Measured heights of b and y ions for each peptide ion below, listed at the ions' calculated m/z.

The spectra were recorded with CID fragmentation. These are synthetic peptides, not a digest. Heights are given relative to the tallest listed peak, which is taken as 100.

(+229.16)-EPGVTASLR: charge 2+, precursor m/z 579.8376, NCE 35
• 175.119,6 y1
• 288.203,1 y2
• 359.213,57 b1
• 400.735,1 y8^2+
• 446.272,2 y4
• 456.266,1 b2
• 513.287,3 b3
• 547.320,5 y5
• 612.355,10 b4
• 646.388,2 y6
• 703.410,2 y7
• 713.403,5 b5
• 784.440,9 b6
• 800.462,100 y8
• 871.472,11 b7
• 984.556,9 b8

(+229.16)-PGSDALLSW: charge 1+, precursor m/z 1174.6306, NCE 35
• 384.244,2 b2
• 471.276,4 b3
• 586.303,75 b4
• 657.341,43 b5
• 770.425,90 b6
• 883.509,100 b7
• 970.541,63 b8

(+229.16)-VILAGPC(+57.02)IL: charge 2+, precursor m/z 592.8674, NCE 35
• 442.323,22 b2
• 502.269,22 y4
• 555.407,100 b3
• 559.291,78 y5
• 626.444,100 b4
• 630.328,100 y6
• 683.465,33 b5
• 743.412,22 y7
• 940.549,67 b7

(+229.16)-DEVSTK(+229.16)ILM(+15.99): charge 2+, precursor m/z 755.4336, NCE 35
• 345.197,11 b1
• 474.240,15 b2
• 559.827,31 b6^2+
• 573.308,9 b3
• 616.369,70 b7^2+
• 660.340,5 b4
• 672.911,100 b8^2+
• 761.388,1 b5
• 850.527,2 y5
• 937.559,8 y6
• 1036.627,7 y7
• 1118.646,2 b6
• 1165.670,6 y8
• 1231.730,2 b7
• 1344.814,1 b8

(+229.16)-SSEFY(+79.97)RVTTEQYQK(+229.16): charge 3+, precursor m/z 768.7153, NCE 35
• 317.202,12 b1
• 334.202,1 y3^2+
• 376.276,58 y1
• 398.232,1 y4^2+
• 404.234,13 b2
• 462.753,3 y5^2+
• 504.334,60 y2
• 513.277,6 y6^2+
• 533.277,34 b3
• 540.242,34 b6^2+
• 563.801,2 y7^2+
• 589.776,20 b7^2+
• 613.335,3 y8^2+
• 640.300,17 b8^2+
• 667.398,81 y3
• 680.345,20 b4
• 690.824,13 b9^2+
• 691.385,14 y9^2+
• 755.345,38 b10^2+
• 795.456,64 y4
• 812.900,9 y10^2+
• 819.374,44 b11^2+
• 886.435,64 y11^2+
• 900.906,65 b12^2+
• 923.375,11 b5
• 924.499,45 y5
• 950.956,8 y12^2+
• 964.935,59 b13^2+
• 994.472,31 y13^2+
• 1025.547,100 y6
• 1079.476,3 b6
• 1126.594,23 y7
• 1178.544,11 b7
• 1225.663,12 y8
• 1279.592,3 b8
• 1380.640,10 b9
• 1381.764,8 y9
• 1509.682,4 b10
• 1637.741,2 b11
• 1771.862,1 y11

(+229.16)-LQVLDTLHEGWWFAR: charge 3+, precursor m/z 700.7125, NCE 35
• 246.156,1 y2
• 343.254,3 b1
• 393.224,7 y3
• 471.313,8 b2
• 544.757,55 y8^2+
• 570.381,24 b3
• 575.345,31 b8^2+
• 579.304,22 y4
• 601.299,6 y9^2+
• 639.866,61 b9^2+
• 651.823,41 y10^2+
• 668.377,28 b10^2+
• 683.465,14 b4
• 761.417,12 b11^2+
• 765.383,18 y5
• 765.878,9 y12^2+
• 798.492,66 b5
• 815.412,2 y13^2+
• 822.405,100 y6
• 854.456,12 b12^2+
• 879.442,2 y14^2+
• 899.540,37 b6
• 927.991,8 b13^2+
• 951.447,84 y7
• 963.509,10 b14^2+
• 1012.624,57 b7
• 1088.506,42 y8
• 1201.590,3 y9
• 1302.638,1 y10
• 1417.665,2 y11

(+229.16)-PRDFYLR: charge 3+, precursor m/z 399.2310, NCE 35
• 175.119,23 y1
• 226.137,3 y3^2+
• 242.166,21 b2^2+
• 288.203,28 y2
• 299.679,100 b3^2+
• 327.223,11 b1
• 357.184,3 y5^2+
• 373.213,10 b4^2+
• 435.235,2 y6^2+
• 451.266,40 y3
• 454.745,49 b5^2+
• 483.324,2 b2
• 511.287,64 b6^2+
• 598.351,42 b3
• 713.362,8 y5
• 908.483,6 b5

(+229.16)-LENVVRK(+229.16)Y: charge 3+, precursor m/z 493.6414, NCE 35
• 343.254,17 b1
• 397.758,6 y4^2+
• 447.292,9 y5^2+
• 470.793,34 b6^2+
• 472.297,60 b2
• 504.314,100 y6^2+
• 539.339,51 y2
• 568.835,29 y7^2+
• 586.340,57 b3
• 685.408,57 b4
• 784.477,11 b5